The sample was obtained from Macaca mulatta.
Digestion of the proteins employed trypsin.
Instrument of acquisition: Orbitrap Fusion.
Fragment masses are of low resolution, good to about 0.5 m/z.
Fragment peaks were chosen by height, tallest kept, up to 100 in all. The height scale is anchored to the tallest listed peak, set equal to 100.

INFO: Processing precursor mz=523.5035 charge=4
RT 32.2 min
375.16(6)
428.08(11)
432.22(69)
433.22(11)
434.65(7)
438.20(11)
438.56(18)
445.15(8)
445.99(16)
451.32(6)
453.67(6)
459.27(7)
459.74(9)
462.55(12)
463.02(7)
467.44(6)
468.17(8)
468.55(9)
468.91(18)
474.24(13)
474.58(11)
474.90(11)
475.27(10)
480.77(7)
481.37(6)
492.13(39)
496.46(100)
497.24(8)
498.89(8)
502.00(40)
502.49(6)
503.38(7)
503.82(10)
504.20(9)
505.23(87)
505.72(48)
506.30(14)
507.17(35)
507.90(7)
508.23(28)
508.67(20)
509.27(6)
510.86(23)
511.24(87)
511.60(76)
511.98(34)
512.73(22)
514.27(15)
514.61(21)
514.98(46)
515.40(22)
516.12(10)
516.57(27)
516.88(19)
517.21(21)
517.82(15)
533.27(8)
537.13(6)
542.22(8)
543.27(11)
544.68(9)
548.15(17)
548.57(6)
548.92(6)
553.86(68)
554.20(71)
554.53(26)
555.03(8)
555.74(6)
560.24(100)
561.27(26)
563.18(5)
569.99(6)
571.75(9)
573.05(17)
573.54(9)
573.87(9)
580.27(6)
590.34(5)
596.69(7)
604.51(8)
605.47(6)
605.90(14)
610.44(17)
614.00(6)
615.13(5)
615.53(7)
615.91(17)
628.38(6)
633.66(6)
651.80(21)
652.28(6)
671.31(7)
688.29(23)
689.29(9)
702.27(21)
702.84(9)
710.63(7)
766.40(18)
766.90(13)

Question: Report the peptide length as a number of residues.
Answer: 14 residues.

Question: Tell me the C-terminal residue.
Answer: Arginine, written R.

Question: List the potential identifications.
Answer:
  (+304.21)-TRPHWC(+57.02)C(+57.02)TQQGEAR | very high, 98%

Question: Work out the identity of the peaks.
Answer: 375.16 is y3, 432.22 is y4, 433.22 is y4+i, 554.20 is b10³⁺, 560.24 is y5, 561.27 is y5+i, 651.80 is b7²⁺, 688.29 is y6, 689.29 is y6+i, 702.27 is b8²⁺, 766.40 is b9²⁺

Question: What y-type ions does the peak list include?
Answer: y3, y4, y5 and y6.

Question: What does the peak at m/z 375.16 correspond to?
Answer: The ion observed at m/z 375.16 is y3. It represents the last 3 residues (EAR), charge 1+.

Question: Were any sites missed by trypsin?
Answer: Zero missed sites.